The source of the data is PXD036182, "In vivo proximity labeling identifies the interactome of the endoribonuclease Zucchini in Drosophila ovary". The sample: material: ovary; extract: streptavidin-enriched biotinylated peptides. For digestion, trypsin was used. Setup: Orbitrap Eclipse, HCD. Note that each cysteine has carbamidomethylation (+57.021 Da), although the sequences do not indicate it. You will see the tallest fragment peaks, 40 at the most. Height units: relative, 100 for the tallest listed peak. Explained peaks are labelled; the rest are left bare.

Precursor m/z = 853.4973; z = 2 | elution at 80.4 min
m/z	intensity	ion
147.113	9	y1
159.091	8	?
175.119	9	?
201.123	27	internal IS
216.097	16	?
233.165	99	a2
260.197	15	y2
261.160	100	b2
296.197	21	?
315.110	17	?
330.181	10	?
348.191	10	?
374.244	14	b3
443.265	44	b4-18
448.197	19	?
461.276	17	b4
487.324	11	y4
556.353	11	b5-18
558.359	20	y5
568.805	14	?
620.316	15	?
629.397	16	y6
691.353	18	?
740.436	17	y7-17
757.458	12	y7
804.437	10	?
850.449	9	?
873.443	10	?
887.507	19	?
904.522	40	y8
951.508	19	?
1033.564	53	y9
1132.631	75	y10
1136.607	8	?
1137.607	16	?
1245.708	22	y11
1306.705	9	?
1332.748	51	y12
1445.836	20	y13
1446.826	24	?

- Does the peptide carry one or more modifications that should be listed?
  Nope.

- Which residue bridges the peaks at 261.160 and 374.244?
  The interval measures 113.084 and matches leucine or isoleucine (L/I), residue mass 113.084.

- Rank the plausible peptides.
  FIISIVEFQAANILK, very high, 99%

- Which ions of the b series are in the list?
  b2, b3 and b4.

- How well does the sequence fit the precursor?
  The calculated value is m/z 853.4980, and the resulting error is -0.8 ppm.

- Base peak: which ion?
  The peak at m/z 261.160 belongs to b2, i.e. the first 2 residues (FI), charge 1+.